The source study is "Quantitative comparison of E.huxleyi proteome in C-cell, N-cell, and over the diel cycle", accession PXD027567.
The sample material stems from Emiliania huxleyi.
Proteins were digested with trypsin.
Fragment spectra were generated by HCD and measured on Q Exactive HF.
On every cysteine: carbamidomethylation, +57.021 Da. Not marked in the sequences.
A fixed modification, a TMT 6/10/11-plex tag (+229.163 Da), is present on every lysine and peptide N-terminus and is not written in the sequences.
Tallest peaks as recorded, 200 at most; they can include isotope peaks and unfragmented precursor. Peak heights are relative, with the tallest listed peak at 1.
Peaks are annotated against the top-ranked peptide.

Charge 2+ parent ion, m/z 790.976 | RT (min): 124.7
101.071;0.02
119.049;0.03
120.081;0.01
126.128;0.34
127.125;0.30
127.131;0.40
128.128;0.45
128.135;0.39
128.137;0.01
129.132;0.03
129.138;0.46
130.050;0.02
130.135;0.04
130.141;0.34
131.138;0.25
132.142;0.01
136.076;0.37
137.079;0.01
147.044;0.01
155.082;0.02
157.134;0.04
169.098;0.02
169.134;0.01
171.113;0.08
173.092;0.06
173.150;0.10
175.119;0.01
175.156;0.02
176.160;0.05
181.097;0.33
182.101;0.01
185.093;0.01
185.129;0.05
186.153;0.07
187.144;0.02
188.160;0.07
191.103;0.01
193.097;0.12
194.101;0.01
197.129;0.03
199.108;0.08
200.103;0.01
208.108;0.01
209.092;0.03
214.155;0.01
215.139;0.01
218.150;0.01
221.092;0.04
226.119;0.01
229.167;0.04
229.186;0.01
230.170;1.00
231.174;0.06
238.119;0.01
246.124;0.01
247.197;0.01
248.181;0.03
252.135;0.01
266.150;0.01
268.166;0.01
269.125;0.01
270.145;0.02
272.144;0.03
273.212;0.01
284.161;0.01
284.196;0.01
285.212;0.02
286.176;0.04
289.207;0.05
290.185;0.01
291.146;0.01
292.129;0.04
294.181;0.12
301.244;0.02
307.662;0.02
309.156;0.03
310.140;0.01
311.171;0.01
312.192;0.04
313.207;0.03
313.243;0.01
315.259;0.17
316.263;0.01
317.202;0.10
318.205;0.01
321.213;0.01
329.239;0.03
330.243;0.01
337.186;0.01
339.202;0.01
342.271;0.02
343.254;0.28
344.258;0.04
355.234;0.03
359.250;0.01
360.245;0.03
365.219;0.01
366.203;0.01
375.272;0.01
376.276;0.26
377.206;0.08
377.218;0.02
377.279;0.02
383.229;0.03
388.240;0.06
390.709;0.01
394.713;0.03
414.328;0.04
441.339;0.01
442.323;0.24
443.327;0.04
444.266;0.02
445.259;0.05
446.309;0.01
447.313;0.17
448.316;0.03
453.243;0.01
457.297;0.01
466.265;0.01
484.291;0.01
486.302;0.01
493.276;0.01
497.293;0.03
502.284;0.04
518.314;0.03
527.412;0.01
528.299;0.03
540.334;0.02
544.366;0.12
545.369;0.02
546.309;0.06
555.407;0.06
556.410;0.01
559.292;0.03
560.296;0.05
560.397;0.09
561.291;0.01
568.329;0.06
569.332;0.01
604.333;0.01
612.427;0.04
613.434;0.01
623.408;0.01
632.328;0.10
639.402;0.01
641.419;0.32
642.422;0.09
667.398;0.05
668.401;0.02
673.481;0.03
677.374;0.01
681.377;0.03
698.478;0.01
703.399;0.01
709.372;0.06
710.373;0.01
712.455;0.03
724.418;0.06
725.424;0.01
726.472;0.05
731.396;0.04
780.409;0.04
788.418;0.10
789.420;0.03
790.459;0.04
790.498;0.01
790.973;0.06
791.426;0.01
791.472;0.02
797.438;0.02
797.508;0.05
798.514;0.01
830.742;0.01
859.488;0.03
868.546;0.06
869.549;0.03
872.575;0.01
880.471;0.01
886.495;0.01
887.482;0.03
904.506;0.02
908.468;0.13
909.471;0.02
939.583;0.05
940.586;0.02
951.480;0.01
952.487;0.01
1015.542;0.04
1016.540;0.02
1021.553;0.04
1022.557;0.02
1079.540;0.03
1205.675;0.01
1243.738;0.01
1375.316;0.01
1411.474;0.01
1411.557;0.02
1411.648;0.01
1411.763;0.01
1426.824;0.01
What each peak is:
| m/z | ion |
|---|---|
| 376.276 | y1 +K |
| 447.313 | y2 +A |
| 560.397 | y3 +I |
| 673.481 | y4 +I |
| 872.575 | y6 +AQ |
| 317.202 | b1 +S |
| 388.240 | b2 +A |
| 445.259 | b3 +G |
| 546.309 | b4 +T |
| 709.372 | b5 +Y |
| 780.409 | b6 +A |
| 908.468 | b7 +Q |
| 1021.553 | b8 +I |
| 1205.675 | b10 +IA |
| 359.250 | y1-NH3 |
| 528.299 | b4-H2O |
| 289.207 | a1 |
| 360.245 | a2 |
| 518.314 | a4 |
| 681.377 | a5 |
| 880.471 | a7 |
| 790.973 | p++ |
| 355.234 | int(QII) |
| 101.071 | imm(Q) |
| 136.076 | imm(Y) |
| 230.170 | cleaved tag |
| 126.128 | reporter |
| 127.125 | reporter |
| 127.131 | reporter |
| 128.128 | reporter |
| 128.135 | reporter |
| 128.137 | reporter |
| 129.132 | reporter |
| 129.138 | reporter |
| 130.135 | reporter |
| 130.141 | reporter |
| 131.138 | reporter |
| 132.142 | reporter isotope |
| 137.079 | imm(Y) isotope |
| 231.174 | cleaved tag isotope |
| 318.205 | b1 isotope |
| 377.279 | y1 isotope |
| 448.316 | y2 isotope |
| 710.373 | b5 isotope |
| 791.472 | p++ isotope |
| 909.471 | b7 isotope |
| 1022.557 | b8 isotope |
Candidate: SAGTYAQIIAK 0.99
Bonds covered: 10 of 10; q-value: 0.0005; Source protein: Large ribosomal subunit protein uL2c (rpl2, Q4G362); Position in protein: 157-167; Precursor neutral mass: 1579.937 Da; Order not fixed by the main ion series: none
Likely interfering peptide: IVLGNAAAPPAK (2+, m/z 790.50): b2 442.323, y3 544.366, b3 555.407, b4 612.427, y4 641.419, y5 712.455, b5 726.472, b6 797.508, b7 868.546, b8 939.583